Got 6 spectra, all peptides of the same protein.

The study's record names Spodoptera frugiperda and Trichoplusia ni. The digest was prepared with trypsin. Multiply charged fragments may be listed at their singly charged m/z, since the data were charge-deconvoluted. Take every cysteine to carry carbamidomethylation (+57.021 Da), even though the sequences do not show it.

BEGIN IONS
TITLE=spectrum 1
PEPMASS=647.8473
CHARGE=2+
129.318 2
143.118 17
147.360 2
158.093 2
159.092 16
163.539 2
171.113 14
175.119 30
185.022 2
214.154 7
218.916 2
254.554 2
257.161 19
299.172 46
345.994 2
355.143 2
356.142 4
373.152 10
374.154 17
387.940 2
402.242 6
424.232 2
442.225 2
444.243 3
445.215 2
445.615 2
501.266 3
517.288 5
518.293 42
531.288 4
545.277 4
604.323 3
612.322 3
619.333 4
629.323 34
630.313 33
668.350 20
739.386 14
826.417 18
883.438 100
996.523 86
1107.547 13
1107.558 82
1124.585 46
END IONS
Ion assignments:
883.44,y8+
996.52,y9+
1107.56,y10-NH3+
299.17,b3+
1124.59,y10+
175.12,y1+
668.35,y5+
826.42,y7+
143.12,a2+
171.11,b2+
739.39,y6+
402.24,y3+
531.29,y4+
612.32,y11++
442.23,y8++
158.09,y1-NH3+
Ranked matches:
#1 AVQLGSAHEVQR (99%)

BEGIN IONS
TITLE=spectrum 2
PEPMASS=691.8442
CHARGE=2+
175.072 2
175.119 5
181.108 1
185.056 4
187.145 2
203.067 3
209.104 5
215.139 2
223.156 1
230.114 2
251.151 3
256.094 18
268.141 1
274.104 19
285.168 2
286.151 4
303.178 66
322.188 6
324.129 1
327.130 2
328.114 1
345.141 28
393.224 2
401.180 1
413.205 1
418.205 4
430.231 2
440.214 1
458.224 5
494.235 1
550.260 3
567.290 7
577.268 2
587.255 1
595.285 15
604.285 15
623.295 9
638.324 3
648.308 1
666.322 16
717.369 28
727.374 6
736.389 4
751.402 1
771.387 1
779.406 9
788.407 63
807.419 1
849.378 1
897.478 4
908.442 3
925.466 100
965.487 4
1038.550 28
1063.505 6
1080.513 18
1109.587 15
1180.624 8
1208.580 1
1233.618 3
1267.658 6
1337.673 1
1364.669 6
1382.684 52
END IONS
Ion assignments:
925.47,y7+
303.18,y2+
788.41,y6+
1382.68,p+
1038.55,y8+
717.37,y5+
345.14,b4+
274.10,b3+
256.09,b3-H2O+
1080.51,b10+
666.32,b7+
595.29,b6+
1109.59,y9+
604.29,y4+
779.41,b8+
1180.62,y10+
567.29,a6+
1267.66,y11+
322.19,internal ALH
209.10,internal HA
458.22,b5+
175.12,y1+
418.21,y3+
286.15,y2-NH3+
965.49,b9+
185.06,b2-H2O+
251.15,internal LH
203.07,b2+
908.44,y7-NH3+
638.32,a7+
430.23,a5+
393.22,internal AALH
327.13,b4-H2O+
285.17,y2-H2O+
175.07,a2+
230.11,internal SAA
440.21,b5-H2O+
401.18,y3-NH3+
771.39,y6-NH3+
648.31,b7-H2O+
181.11,internal HA-CO
587.26,y4-NH3+
223.16,internal LH-CO
1208.58,b11+
Ranked matches:
#1 DSAALHALWDQR (99%)

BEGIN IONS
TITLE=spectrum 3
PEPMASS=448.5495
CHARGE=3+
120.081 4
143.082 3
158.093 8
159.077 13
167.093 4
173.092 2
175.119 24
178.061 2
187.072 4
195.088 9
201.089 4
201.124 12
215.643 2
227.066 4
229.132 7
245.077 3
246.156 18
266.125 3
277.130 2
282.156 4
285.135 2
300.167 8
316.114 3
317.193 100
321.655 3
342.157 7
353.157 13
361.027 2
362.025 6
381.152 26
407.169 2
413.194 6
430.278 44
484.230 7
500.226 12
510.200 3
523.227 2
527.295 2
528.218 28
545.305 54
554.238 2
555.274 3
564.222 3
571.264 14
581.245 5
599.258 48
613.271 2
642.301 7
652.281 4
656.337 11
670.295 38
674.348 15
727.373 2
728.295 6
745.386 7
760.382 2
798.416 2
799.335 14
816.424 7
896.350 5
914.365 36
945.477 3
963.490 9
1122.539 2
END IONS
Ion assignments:
317.19,y3+
545.31,y5+
599.26,b6+
430.28,y4+
670.30,b7+
914.37,b9+
528.22,b5+
381.15,b4+
175.12,y1+
246.16,y2+
674.35,y6+
571.26,a6+
799.34,b8+
159.08,a2+
353.16,a4+
500.23,a5+
656.34,y6-H2O+
195.09,internal GH
963.49,y9+
300.17,y3-NH3+
158.09,y1-NH3+
342.16,internal GHF
229.13,y2-NH3+
642.30,a7+
745.39,y7+
816.42,y8+
413.19,internal AGHF
581.25,b6-H2O+
896.35,b9-H2O+
652.28,b7-H2O+
227.07,internal ED-H2O
187.07,b2+
120.08,F immonium
201.09,internal AE
167.09,internal GH-CO
945.48,y9-H2O+
245.08,internal ED
266.13,internal AGH
316.11,internal AED
143.08,internal AA
173.09,internal AE-CO
285.14,internal HF
215.64,y4++
527.30,y5-H2O+
798.42,y8-H2O+
727.37,y7-H2O+
Ranked matches:
#1 DAGHFAAEDIAAR (99%)

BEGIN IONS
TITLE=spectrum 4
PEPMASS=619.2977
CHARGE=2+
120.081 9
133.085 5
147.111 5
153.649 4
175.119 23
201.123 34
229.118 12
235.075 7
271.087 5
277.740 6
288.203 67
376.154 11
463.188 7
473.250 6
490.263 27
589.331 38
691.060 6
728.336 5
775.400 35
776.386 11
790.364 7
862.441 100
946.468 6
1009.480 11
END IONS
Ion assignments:
862.44,y7+
288.20,y2+
589.33,y5+
201.12,a2+
490.26,y4+
175.12,y1+
229.12,b2+
1009.48,y8+
376.15,b3+
235.08,internal M[Oxidation]S
463.19,b4+
Ranked matches:
#1 DLM[Oxidation]SWVSDIR (99%)

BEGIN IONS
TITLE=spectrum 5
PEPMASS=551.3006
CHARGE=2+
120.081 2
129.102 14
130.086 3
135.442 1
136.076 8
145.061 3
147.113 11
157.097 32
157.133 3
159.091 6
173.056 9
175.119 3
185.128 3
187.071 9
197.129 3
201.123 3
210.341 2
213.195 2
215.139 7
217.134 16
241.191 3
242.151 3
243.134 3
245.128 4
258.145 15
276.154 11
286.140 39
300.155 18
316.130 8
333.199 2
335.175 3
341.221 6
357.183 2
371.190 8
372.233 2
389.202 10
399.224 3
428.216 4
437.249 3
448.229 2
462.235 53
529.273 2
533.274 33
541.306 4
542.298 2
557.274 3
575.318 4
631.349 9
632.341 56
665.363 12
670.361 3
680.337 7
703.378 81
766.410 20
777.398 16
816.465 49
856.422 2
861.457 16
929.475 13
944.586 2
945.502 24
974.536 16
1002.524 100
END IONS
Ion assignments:
1002.52,y9+
703.38,y6+
632.34,y5+
462.24,y3+
816.47,y7+
286.14,b3+
157.10,b2+
945.50,y8+
300.16,internal GEL
258.15,a3+
129.10,a2+
276.15,y2+
147.11,y1+
187.07,internal GE
316.13,internal WE
371.19,internal GELA
215.14,internal EL-CO
159.09,W immonium
575.32,y4+
185.13,internal LA
243.13,internal EL
399.22,b4+
130.09,y1-NH3+
242.15,internal LAG
157.13,internal LA-CO
542.30,p-H2O++
Ranked matches:
#1 VGELAGIWEK (99%)

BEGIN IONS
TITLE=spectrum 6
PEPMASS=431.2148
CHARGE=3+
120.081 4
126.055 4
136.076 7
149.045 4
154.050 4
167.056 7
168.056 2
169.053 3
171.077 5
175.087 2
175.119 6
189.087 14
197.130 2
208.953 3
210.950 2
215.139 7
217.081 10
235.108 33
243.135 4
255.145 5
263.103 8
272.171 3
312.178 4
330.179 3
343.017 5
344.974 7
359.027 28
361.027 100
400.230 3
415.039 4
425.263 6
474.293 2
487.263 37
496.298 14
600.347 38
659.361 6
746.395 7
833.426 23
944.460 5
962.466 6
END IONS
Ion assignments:
833.43,y7+
496.30,y4+
189.09,a2+
217.08,b2+
746.40,y6+
136.08,Y immonium
425.26,y3+
659.36,y5+
962.47,y8+
175.12,y1+
944.46,y8-H2O+
312.18,y2+
330.18,y5++
Ranked matches:
#1 SELESSYALHR (99%)

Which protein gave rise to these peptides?
Spectrin alpha chain isoform X1 (LOC113494614, A0A7E5VKL6, Trichoplusia ni).